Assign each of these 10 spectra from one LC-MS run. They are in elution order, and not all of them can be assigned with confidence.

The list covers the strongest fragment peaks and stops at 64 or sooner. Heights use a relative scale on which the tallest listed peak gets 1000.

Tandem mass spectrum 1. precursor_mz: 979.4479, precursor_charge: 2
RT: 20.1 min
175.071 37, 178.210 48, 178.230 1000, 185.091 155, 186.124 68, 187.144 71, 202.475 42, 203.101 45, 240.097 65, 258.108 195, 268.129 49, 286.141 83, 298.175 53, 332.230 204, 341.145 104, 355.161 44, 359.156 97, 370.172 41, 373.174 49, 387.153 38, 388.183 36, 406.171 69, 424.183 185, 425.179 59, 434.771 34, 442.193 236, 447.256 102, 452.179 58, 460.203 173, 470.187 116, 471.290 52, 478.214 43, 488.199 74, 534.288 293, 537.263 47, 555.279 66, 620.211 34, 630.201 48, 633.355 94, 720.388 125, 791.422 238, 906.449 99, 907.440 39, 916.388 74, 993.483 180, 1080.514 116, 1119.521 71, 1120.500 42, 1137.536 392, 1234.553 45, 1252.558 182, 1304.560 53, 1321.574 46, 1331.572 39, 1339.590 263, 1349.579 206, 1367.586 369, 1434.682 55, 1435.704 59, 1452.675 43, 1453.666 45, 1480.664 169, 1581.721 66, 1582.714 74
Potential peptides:
- SSTTTIS[+27.9949]DGSSDASVSDGKK, probable, 90%
Cleavages seen: 15 of 19; Residues whose order the peaks leave open: G18-K20
Peaks accounted for: 175.07 b2, 185.09 internal-TT-H2O, 186.12 internal-GK, 203.10 internal-TT, 258.11 b3-H2O, 332.23 y3, 359.16 b4-H2O, 373.17 internal-DASV, 388.18 internal-SDGK, 447.26 y4, 460.20 b5-H2O, 478.21 b5, 534.29 y5, 633.36 y6, 720.39 y7, 791.42 y8, 906.45 y9, 993.48 y10, 1080.51 y11, 1119.52 y12-H2O, 1120.50 y12-NH3, 1137.54 y12, 1234.55 y13-H2O, 1252.56 y13, 1349.58 y14-H2O, 1367.59 y14, 1480.66 y15, 1581.72 y16, 1582.71 y16 M+1

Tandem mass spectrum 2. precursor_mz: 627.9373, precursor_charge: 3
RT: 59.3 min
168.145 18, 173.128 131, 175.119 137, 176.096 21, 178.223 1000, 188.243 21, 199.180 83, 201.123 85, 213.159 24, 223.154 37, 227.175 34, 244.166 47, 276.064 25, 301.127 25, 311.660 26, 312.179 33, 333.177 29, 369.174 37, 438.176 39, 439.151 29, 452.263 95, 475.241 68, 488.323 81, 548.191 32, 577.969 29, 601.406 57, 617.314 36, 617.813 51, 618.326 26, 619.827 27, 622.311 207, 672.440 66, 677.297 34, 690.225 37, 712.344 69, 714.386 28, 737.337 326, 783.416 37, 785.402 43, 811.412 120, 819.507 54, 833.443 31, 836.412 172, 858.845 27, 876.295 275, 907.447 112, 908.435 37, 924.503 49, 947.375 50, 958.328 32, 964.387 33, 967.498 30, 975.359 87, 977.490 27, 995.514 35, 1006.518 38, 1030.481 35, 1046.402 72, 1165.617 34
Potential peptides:
- C[+57.0215]N[+0.9840]YHNADVAVDFYHR, probable, 90%
- C[+57.0215]NYHN[+0.9840]ADVAVDFYHR, outside chance, 10%
The fragments leave the site open.
Cleavages seen: 10 of 14; Residues whose order the peaks leave open: C1-N2, Y3-N5, A6-D7
Peaks accounted for under the best match: 175.12 y1, 276.06 b2, 311.66 y4 2+, 312.18 y2, 369.17 y5 2+, 438.18 internal-HNAD, 475.24 y3, 622.31 y4, 690.23 b5, 737.34 y5, 836.41 y6, 876.30 b7, 907.45 y7, 947.38 a8, 958.33 b8-NH3, 975.36 b8, 1006.52 y8, 1046.40 b9

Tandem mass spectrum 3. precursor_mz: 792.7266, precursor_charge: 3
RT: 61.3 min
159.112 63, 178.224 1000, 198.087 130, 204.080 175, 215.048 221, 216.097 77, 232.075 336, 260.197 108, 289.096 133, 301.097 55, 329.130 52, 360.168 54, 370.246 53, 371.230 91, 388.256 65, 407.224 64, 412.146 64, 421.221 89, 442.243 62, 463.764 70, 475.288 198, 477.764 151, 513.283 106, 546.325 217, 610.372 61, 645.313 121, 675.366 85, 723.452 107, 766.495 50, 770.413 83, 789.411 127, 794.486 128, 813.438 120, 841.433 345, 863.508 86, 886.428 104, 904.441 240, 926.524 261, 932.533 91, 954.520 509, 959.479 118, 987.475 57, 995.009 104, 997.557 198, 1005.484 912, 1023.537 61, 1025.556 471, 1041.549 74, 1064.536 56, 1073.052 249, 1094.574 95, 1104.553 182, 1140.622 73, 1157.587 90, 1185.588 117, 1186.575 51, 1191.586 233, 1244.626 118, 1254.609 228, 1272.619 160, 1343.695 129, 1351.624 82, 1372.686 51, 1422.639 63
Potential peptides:
- AC[+57.0215]GVTRPVIAC[+57.0215]SVTS[+27.9949]NEASQLK, probable, 90%
Cleavages seen: 17 of 21; Residues whose order the peaks leave open: A1-C2, T5-R6, P7-V8, L21-K22
Peaks accounted for: 198.09 internal-SQ-H2O, 204.08 a2, 216.10 internal-SQ, 232.08 b2, 260.20 y2, 289.10 b3, 370.25 y3-H2O, 371.23 y3-NH3, 388.26 y3, 421.22 b8 2+, 475.29 y4, 477.76 b9 2+, 513.28 b10 2+, 546.33 y5, 645.31 b6, 675.37 y6, 789.41 y7, 813.44 a8, 841.43 b8, 886.43 y8-H2O, 904.44 y8, 926.52 a9, 954.52 b9, 987.48 y9-H2O, 995.01 y18 2+, 997.56 a10, 1005.48 y9, 1025.56 b10, 1064.54 y20-NH3 2+, 1073.05 y20 2+, 1104.55 y10, 1157.59 a11, 1185.59 b11, 1191.59 y11, 1244.63 a12, 1254.61 b12-H2O, 1272.62 b12, 1351.62 y12

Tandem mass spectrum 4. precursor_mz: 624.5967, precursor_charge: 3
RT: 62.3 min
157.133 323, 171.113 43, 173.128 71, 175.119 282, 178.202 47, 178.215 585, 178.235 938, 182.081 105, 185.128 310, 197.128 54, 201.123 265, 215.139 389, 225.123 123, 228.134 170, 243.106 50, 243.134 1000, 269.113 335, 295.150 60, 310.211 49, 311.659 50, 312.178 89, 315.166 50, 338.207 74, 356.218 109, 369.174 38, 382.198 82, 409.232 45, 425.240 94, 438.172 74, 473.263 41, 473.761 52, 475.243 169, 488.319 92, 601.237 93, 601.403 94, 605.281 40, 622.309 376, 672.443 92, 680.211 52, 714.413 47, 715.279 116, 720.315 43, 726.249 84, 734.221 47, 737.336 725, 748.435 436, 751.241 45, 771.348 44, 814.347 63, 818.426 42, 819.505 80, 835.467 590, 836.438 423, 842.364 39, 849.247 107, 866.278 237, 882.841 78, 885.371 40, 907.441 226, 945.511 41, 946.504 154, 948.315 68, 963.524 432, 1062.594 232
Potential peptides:
- C[+47.9847]NYHNADVAVDFYHR, favoured, 80%
Peaks accounted for: 175.12 y1, 295.15 y2-NH3, 311.66 y4 2+, 312.18 y2, 369.17 y5 2+, 438.17 internal-HNAD, 475.24 y3, 605.28 y4-NH3, 622.31 y4, 680.21 b5, 720.32 y5-NH3, 734.22 b6-NH3, 737.34 y5, 751.24 b6, 849.25 b7-NH3, 866.28 b7, 907.44 y7, 948.32 b8-NH3

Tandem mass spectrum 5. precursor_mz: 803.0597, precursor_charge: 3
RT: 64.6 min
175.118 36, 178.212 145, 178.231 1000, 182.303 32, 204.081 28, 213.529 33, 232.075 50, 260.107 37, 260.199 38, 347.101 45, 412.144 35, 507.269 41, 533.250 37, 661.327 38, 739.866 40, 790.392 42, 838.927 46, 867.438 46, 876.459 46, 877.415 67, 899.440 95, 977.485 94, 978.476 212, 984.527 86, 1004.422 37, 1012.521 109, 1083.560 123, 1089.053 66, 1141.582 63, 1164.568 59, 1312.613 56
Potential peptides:
- AC[+57.0215]DVTRPVIAC[+57.0215]SVTSN[+0.9840]EASQLK, uncertain, 60%
- AC[+57.0215]DVTRPVIAC[+57.0215]SVTSNEASQ[+0.9840]LK, outside chance, 25%
The fragments leave the site open.
Peaks accounted for under the best match: 204.08 a2, 232.08 b2, 260.20 y2, 347.10 b3, 790.39 y7, 877.42 y8, 899.44 b8, 978.48 y9, 984.53 a9, 1012.52 b9, 1083.56 b10, 1164.57 y11, 1312.61 b12-H2O

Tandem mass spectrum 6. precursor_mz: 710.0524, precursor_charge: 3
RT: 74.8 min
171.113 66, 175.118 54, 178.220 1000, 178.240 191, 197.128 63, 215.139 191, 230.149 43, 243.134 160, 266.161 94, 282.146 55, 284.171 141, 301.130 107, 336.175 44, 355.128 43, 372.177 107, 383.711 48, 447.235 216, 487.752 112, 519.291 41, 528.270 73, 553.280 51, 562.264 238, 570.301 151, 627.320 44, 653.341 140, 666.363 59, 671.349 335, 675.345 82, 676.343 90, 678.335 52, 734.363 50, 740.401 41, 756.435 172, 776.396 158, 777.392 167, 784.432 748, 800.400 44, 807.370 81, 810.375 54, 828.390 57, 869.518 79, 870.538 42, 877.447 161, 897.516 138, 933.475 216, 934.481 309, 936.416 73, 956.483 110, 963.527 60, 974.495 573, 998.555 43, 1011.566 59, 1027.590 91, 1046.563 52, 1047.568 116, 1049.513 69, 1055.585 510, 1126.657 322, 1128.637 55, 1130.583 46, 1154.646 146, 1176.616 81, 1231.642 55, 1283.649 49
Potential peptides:
- RALNDTIITGVPTTIN[+0.9840]YHK, secure, 99%
Cleavages seen: 13 of 18; Residues whose order the peaks leave open: R1-D5, H18-K19
Peaks accounted for: 197.13 internal-VP, 215.14 internal-TI, 266.16 y2-H2O, 284.17 y2, 301.13 internal-YH, 336.18 b6 2+, 383.71 b7-H2O 2+, 447.24 y3, 487.75 y8 2+, 519.29 b10-H2O 2+, 528.27 internal-PTTIN[+0.9840], 553.28 b5-NH3, 562.26 y4, 570.30 b5, 653.34 b6-H2O, 671.35 b6, 675.35 y5, 756.44 a7, 776.40 y6, 784.43 b7, 869.52 a8, 877.45 y7, 897.52 b8, 956.48 y8-H2O, 974.50 y8, 998.56 b9, 1027.59 a10, 1055.59 b10, 1126.66 a11, 1130.58 y10, 1154.65 b11, 1231.64 y11

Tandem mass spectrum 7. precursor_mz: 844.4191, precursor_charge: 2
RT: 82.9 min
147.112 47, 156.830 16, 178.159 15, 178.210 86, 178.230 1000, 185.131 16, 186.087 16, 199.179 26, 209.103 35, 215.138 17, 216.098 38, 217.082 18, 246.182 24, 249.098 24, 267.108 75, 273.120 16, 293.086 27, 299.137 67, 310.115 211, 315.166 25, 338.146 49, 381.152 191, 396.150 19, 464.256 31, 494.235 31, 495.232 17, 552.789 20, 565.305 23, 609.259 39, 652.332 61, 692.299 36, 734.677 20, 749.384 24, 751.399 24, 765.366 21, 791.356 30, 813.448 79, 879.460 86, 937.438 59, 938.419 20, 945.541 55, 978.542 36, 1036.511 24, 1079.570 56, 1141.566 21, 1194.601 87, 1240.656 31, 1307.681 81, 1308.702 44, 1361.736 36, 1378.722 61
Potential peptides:
- [+43.0058]-EHALDTVGAVSTSMVK, probable, 90%
Cleavages seen: 12 of 15; Residues whose order the peaks leave open: E1-H2, G8-A9, S13-M14
Peaks accounted for: 147.11 y1, 246.18 y2, 310.12 b2, 315.17 internal-GAVS, 381.15 b3, 464.26 y4, 494.24 b4, 565.31 y5, 609.26 b5, 652.33 y6, 692.30 b6-H2O, 749.38 y15-H2O 2+, 751.40 y7, 879.46 y9, 937.44 b9, 978.54 y10, 1036.51 b10, 1079.57 y11, 1194.60 y12, 1307.68 y13, 1378.72 y14

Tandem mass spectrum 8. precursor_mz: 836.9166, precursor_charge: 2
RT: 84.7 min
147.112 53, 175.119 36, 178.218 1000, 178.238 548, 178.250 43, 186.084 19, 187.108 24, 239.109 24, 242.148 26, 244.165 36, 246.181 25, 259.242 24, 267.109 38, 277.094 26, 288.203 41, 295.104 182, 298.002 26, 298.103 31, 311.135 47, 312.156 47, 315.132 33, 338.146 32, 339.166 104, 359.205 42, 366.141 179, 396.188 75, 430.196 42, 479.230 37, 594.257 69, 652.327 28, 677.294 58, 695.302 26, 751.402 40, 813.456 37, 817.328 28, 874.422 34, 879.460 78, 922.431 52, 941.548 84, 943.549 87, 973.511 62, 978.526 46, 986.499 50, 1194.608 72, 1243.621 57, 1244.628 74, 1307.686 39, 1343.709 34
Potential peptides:
- [+27.9949]-EHALDTVGAVSTSMVK, probable, 90%
Cleavages seen: 10 of 15; Residues whose order the peaks leave open: E1-H2, G8-A9, S11-M14
Peaks accounted for: 147.11 y1, 246.18 y2, 267.11 a2, 277.09 b2-H2O, 295.10 b2, 338.15 a3, 366.14 b3, 479.23 b4, 594.26 b5, 652.33 y6, 677.29 b6-H2O, 695.30 b6, 751.40 y7, 879.46 y9, 922.43 b9, 978.53 y10, 1194.61 y12, 1307.69 y13

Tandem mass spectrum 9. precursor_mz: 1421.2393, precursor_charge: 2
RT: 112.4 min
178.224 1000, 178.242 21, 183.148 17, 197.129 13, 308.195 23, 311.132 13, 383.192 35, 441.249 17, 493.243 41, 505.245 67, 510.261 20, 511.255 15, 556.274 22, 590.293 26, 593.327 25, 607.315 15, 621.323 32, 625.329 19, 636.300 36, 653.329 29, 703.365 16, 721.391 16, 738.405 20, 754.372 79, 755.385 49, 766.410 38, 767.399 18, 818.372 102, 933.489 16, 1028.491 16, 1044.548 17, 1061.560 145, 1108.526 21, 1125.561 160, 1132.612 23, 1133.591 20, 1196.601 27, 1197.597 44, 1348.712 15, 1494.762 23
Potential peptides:
- [+27.9949]-IGAATNPIPVADISPTVAPPIPSEPM[+15.9949]NK, outside chance, 20%
- IGAATNPIPVADIS[+27.9949]PTVAPPIPSEPM[+15.9949]NK, outside chance, 10%
- IGAAT[+27.9949]NPIPVADISPTVAPPIPSEPM[+15.9949]NK, outside chance, 5%
The fragments leave the site open.
Peaks accounted for under the best match: 308.20 internal-PIP, 383.19 internal-PVAD, 441.25 y4-CH4SO, 505.25 y4, 556.27 b6, 593.33 internal-PIPVAD, 621.32 internal-PPIPSE, 625.33 a7, 636.30 b7-NH3, 653.33 b7, 754.37 y7-CH4SO, 766.41 b8, 818.37 y7, 1061.56 y10-CH4SO, 1108.53 y10-NH3, 1125.56 y10, 1196.60 y11, 1348.71 b14

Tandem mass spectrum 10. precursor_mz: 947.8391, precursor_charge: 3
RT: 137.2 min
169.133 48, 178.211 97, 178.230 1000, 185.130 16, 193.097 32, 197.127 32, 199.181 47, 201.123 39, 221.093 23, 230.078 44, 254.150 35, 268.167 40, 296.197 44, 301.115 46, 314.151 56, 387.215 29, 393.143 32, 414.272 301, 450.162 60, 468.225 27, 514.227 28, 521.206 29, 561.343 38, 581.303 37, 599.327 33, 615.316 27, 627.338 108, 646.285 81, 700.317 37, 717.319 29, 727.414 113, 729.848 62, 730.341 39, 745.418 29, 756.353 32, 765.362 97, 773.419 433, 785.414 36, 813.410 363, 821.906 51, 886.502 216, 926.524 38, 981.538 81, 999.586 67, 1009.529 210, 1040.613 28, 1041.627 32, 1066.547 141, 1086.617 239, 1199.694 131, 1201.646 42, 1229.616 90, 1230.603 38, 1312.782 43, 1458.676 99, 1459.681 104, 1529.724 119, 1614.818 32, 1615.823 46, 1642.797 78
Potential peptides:
- ILREDGEPVGYNDALITVLPS[+27.9949]FPGIK, probable, 85%
Cleavages seen: 13 of 25; Residues whose order the peaks leave open: I1-D5, G6-E7, P8-V9, N12-D13, T17-V18, P20-S21, P23-K26
Peaks accounted for: 169.13 internal-PV-CO, 185.13 internal-AL, 193.10 internal-GY-CO, 197.13 internal-PV, 199.18 a2, 201.12 internal-TV, 221.09 internal-GY, 230.08 internal-ND, 254.15 internal-PVG, 268.17 internal-PGI, 301.12 internal-NDA, 387.22 y7 2+, 393.14 internal-YND, 414.27 y4, 450.16 internal-GYND, 514.23 internal-PS[+27.9949]FPG, 561.34 y5, 615.32 b11 2+, 627.34 b5, 646.29 internal-PVGYND, 729.85 b13 2+, 756.35 b14-H2O 2+, 765.36 b14 2+, 773.42 y7, 785.41 a7, 813.41 b7, 821.91 b15 2+, 886.50 y8, 981.54 a9, 1009.53 b9, 1066.55 b10, 1086.62 y10, 1199.69 y11, 1229.62 b11, 1312.78 y12, 1458.68 b13, 1459.68 b13 M+1, 1529.72 b14, 1614.82 a15, 1615.82 a15 M+1, 1642.80 b15

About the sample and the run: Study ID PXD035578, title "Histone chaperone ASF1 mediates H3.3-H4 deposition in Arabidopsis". Sample organism: Arabidopsis thaliana. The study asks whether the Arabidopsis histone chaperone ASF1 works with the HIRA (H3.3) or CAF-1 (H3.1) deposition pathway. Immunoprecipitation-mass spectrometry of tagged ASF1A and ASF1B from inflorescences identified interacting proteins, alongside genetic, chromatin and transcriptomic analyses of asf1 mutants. Sample details: strain: Col-0; method: IP-MS, 140 min gradient, Orbitrap. The protein sample was treated with trypsin for digestion. The fragments were produced by HCD.